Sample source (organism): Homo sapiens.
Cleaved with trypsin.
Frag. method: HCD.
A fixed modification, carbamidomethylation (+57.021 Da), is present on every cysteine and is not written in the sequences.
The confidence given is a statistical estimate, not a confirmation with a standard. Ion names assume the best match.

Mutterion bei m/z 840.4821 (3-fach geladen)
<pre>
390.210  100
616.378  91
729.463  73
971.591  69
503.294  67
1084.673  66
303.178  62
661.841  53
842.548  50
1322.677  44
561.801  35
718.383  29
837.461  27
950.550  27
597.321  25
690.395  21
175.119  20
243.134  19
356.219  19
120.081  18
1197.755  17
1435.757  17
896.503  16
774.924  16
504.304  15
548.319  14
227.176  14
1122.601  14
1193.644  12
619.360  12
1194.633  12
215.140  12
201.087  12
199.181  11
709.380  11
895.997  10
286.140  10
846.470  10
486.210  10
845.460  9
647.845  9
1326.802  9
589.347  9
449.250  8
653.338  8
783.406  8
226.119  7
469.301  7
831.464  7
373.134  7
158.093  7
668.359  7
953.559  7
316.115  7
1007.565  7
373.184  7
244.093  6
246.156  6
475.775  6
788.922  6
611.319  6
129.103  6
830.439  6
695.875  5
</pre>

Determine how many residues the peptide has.
Length: 24 residues.

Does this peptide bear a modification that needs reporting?
No.

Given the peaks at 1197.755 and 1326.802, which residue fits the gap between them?
The gap amounts to 129.047; the matching residue is glutamate (E) at residue mass 129.043.

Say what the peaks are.
390.21 y4+
616.38 y6+
729.46 y7+
971.59 y9+
503.29 y5+
1084.67 y10+
303.18 y3+
661.84 b13++
842.55 y8+
1322.68 b13+
561.80 b11++
718.38 b14++
837.46 b8+
950.55 b9+
597.32 b12++
690.40 b7+
175.12 y1+
243.13 int(EI)
356.22 int(EII)
120.08 Imm-F
1197.76 y11+
1435.76 b14+
896.50 b17++ iso1
774.92 b15++
548.32 b5+
227.18 int(II)
1122.60 b11+
1193.64 b12+
619.36 b6+
215.14 int(EI-CO)
201.09 int(AE)
199.18 int(II-CO)
709.38 b14-H2O++
896.00 b17++
286.14 int(LGD)
1326.80 y12+
589.35 int(PLHVAA)
449.25 b4+
469.30 int(IIEL)
373.13 int(GDAE)
158.09 y1-NH3+
316.12 int(DAE)
1007.57 b10+
373.18 y4-NH3+
244.09 int(GDA)
246.16 y2+
475.78 b9++
830.44 b16-H2O++

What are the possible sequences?
TPLHVAAFLGDAEIIELLILSGAR
Match confidence: 99%